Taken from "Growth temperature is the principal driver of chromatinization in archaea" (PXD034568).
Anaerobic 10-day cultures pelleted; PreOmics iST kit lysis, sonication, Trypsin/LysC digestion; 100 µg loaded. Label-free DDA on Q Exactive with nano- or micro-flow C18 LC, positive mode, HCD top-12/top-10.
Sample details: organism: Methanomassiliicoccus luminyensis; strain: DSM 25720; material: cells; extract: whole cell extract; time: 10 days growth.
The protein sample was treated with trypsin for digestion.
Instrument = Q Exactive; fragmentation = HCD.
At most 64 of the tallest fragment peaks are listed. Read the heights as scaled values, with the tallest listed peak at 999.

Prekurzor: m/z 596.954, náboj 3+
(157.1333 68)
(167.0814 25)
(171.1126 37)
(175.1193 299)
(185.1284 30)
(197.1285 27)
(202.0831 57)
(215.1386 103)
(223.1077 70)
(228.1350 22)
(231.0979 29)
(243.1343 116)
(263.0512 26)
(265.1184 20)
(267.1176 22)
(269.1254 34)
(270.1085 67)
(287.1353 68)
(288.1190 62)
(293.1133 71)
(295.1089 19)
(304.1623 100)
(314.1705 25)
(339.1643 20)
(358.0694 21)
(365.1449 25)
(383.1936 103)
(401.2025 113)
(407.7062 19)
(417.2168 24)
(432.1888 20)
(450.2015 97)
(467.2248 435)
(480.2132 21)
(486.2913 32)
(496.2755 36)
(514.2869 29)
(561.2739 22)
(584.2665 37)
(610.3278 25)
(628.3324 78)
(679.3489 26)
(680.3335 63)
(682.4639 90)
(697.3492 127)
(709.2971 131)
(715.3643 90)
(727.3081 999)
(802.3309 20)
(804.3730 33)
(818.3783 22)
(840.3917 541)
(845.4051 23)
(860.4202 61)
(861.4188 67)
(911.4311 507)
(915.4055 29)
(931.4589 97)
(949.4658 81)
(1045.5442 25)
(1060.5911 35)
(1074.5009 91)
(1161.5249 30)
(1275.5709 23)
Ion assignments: y1 = 175.1193, y2 = 304.1623, y3 = 467.2248, y5 = 727.3081, y6 = 840.3917, y7 = 911.4311, y8 = 1074.5009, y9 = 1161.5249, y10 = 1275.5709, b2 = 171.1126, b4 = 401.2025, b5 = 514.2869, b6 = 628.3324, b7 = 715.3643, b9 = 949.4658, y2-NH3 = 287.1353, y3-NH3 = 450.2015, y5-H2O = 709.2971, b4-H2O = 383.1936, b5-H2O = 496.2755, b6-H2O = 610.3278, b7-H2O = 697.3492, b8-H2O = 860.4202, b9-H2O = 931.4589, a5 = 486.2913, int AL-CO = 157.1333, int AL = 185.1284, int NS = 202.0831, int EI-CO = 215.1386, int IN = 228.1350, int TE = 231.0979, int EI = 243.1343, int YE-CO = 265.1184, int MY-CO = 267.1176, int GTE-H2O = 270.1085, int GTE = 288.1190, int YE = 293.1133, int MY = 295.1089, int ALE = 314.1705, int NSY = 365.1449, b8-H2O M+1 = 861.4188
Top candidate: LGTEINSYALEMYER
Est. probability: 99%
Modifications: none; Matched intensity: 87%; Bond coverage: 11 of 14; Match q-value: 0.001; From protein: McrA (mcrA, G3EKH7); Position in protein: 49-63; Measured neutral mass: 1787.840 Da; Order taken from the database: L1-G2, T3-E4, E11-M12